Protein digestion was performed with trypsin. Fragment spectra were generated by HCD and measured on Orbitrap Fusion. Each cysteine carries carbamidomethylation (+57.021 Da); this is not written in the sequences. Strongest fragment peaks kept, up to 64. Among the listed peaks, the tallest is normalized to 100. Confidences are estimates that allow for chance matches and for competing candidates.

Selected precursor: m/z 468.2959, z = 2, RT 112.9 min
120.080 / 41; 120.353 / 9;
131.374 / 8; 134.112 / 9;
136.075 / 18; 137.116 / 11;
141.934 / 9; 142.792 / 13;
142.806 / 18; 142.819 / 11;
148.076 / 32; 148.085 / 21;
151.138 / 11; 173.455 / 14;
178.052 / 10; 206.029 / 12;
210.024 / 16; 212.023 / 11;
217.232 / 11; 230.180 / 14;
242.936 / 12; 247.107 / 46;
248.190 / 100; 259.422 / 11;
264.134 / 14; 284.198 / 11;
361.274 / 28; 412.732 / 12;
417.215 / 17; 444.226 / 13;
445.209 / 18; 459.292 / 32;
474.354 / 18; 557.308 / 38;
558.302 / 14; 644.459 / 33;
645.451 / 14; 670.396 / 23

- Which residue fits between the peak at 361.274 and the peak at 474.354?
  Peak-to-peak difference 113.080; matches leucine or isoleucine (L/I), residue mass 113.084.

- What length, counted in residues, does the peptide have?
  8 residues.

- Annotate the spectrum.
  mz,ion
248.190,y2+
557.308,b5-H2O+
644.459,y6+
459.292,precursor-H2O++
361.274,y3+
670.396,b6-H2O+
474.354,y4+
136.075,immonium Y
445.209,b4-NH3+
264.134,a2+
230.180,y2-H2O+
444.226,b4-H2O+
284.198,GLI internal
151.138,y1+
134.112,y1-NH3+

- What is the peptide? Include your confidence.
  QYGLILPK[+4.0251]
P(correct): 99%